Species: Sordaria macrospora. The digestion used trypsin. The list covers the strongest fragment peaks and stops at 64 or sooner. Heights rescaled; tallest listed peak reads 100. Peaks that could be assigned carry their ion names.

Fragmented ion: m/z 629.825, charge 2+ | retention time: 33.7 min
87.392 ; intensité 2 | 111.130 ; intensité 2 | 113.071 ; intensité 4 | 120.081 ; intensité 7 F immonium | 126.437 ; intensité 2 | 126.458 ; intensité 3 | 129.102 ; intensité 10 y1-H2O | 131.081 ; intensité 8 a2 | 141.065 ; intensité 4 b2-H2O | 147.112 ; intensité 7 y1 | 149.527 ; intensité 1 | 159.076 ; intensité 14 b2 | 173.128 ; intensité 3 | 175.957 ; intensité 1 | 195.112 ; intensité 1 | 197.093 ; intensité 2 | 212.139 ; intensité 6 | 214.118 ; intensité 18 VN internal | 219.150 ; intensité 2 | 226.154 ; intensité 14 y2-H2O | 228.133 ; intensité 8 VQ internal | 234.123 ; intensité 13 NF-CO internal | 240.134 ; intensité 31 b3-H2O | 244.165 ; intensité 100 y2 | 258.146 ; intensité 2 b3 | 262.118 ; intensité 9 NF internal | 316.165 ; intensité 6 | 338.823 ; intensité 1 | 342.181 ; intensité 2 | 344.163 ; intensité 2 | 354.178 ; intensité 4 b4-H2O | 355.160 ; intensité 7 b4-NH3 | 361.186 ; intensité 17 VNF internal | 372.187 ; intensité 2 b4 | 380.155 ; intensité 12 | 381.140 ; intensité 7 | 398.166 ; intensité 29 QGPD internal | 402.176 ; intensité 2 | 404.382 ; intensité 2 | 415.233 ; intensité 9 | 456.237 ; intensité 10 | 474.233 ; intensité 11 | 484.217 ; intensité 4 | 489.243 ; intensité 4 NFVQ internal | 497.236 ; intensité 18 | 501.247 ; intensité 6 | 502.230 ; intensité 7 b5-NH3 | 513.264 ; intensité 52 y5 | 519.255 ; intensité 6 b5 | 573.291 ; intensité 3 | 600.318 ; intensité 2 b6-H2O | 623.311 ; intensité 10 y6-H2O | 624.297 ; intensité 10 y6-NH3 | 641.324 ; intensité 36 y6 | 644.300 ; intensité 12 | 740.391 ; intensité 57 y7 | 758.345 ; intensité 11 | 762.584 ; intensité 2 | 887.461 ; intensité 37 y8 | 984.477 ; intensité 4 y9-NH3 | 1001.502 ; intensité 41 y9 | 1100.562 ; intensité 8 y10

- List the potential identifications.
  GTVNFVQGPDPK [confident, 99%]

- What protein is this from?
  E2 ubiquitin-conjugating enzyme (SMACR_01081, A0A8S8ZKF3), residues 153 to 164.